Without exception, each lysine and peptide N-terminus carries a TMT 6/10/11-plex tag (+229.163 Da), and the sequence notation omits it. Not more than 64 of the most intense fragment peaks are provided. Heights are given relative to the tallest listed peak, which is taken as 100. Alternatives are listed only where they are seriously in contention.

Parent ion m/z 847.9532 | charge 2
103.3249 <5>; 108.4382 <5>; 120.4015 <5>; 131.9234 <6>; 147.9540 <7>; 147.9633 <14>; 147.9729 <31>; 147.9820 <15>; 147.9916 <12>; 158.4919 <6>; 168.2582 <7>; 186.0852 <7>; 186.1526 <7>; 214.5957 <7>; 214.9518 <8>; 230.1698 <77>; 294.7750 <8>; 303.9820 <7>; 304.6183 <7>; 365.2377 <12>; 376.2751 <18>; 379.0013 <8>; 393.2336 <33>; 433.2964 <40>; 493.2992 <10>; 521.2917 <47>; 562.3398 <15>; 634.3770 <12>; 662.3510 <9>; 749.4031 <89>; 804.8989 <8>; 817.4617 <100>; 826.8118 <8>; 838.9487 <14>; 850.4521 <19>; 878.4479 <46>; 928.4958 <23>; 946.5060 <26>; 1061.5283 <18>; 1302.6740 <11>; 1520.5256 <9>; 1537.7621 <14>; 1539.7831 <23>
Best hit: YQLDEPGTEGK
Estimated confidence: confident
Other contenders: none
Mods: only the fixed ones | Molecular formula: C69[13C]8H121N15[15N]2O25 | Mass error: -0.6 ppm | Source protein: WW and C2 domain containing 1 (WWC1, A0A8C0PVF5) | Organism: Canis lupus | Observed mass: 1693.892 Da | Residues whose order the peaks leave open: P6-T8
Marked peaks: 376.2751 is y1; 433.2964 is y2; 562.3398 is y3; 817.4617 is y6; 946.5060 is y7; 1061.5283 is y8; 1302.6740 is y10; 393.2336 is b1; 521.2917 is b2; 634.3770 is b3; 749.4031 is b4; 878.4479 is b5; 928.4958 is y7-H2O; 365.2377 is a1; 493.2992 is a2; 850.4521 is a5; 838.9487 is precursor-H2O++; 230.1698 is tag ion

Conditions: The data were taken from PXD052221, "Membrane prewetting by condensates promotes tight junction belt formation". Organism of origin: Canis lupus familiaris. Sample details: strain: MDCK-II. Digestion was done with trypsin. The measurements were made on Orbitrap Fusion Lumos.